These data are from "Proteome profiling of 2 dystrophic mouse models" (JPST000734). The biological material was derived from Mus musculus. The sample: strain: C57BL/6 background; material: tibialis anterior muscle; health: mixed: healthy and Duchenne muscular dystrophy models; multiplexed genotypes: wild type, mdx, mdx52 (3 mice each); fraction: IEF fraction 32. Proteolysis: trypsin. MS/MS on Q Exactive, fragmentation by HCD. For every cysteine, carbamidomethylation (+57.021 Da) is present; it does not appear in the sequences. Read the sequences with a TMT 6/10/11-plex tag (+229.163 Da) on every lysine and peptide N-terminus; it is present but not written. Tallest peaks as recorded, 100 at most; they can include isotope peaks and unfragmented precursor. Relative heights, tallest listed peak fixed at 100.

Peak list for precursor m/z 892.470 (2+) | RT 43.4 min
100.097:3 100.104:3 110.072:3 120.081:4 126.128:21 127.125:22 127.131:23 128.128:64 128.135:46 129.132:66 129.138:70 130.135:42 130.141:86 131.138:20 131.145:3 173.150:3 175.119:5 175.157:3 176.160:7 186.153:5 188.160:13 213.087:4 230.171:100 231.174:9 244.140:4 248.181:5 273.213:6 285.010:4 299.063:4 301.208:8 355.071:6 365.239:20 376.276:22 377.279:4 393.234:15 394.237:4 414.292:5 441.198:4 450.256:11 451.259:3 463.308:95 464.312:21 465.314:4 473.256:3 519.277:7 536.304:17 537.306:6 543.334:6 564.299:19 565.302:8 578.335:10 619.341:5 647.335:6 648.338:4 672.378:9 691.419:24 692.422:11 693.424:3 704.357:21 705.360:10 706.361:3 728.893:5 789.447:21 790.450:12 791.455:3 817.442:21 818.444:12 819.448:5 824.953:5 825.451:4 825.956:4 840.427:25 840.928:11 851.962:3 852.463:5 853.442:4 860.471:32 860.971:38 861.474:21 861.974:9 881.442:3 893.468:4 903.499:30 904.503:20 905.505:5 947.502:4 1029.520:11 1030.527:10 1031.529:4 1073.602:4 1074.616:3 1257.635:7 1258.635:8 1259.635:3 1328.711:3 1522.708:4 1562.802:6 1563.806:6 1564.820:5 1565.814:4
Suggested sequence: YGNM[+15.9949]GLPDIDSK 0.99
Mods: oxidation on M4 | Formula: C72[13C]8H128N16[15N]2O25S | Calculated monoisotopic mass: 1782.9228 Da | Share of listed intensity explained: 82% | Bonds covered: 9 of 11 | Source protein: Protein unc-93 homolog B1 (Unc93b1, Q8VCW4) | Protein positions: 99-110 | Species: Mus musculus
Explained peaks: 230.171 (cleaved tag) | 463.308 (y2) | 130.141 (tag reporter) | 129.138 (tag reporter) | 129.132 (tag reporter) | 128.128 (tag reporter) | 128.135 (tag reporter) | 130.135 (tag reporter) | 860.971 (p-CH4SO 2+ isotope) | 860.471 (p-CH4SO 2+) | 903.499 (y6) | 691.419 (y4) | 127.131 (tag reporter) | 127.125 (tag reporter) | 376.276 (y1) | 464.312 (y2 isotope) | 704.357 (b5-CH4SO) | 817.442 (b6-CH4SO) | 861.474 (p-CH4SO 2+ 2nd isotope) | 126.128 (tag reporter) | 131.138 (tag reporter) | 904.503 (y6 isotope) | 365.239 (a1) | 564.299 (b3) | 536.304 (a3) | 393.234 (b1) | 818.444 (b6-CH4SO isotope) | 1029.520 (b8-CH4SO) | 692.422 (y4 isotope) | 450.256 (b2) | 705.360 (b5-CH4SO isotope) | 1030.527 (b8-CH4SO isotope) | 578.335 (y3) | 861.974 (p-CH4SO 2+ 3rd isotope) | 231.174 (cleaved tag isotope) | 565.302 (b3 isotope) | 1258.635 (b10-CH4SO isotope) | 1257.635 (b10-CH4SO) | 647.335 (b4-CH4SO) | 537.306 (a3 isotope) | 819.448 (b6-CH4SO 2nd isotope) | 905.505 (y6 2nd isotope) | 394.237 (b1 isotope) | 441.198 (int. PDID) | 377.279 (y1 isotope) | 1031.529 (b8-CH4SO 2nd isotope) | 465.314 (y2 2nd isotope) | 1073.602 (y8) | 853.442 (a6) | 648.338 (b4-CH4SO isotope) | 131.145 (tag reporter) | 706.361 (b5-CH4SO 2nd isotope) | 881.442 (b6) | 1259.635 (b10-CH4SO 2nd isotope) | 451.259 (b2 isotope) | 693.424 (y4 2nd isotope)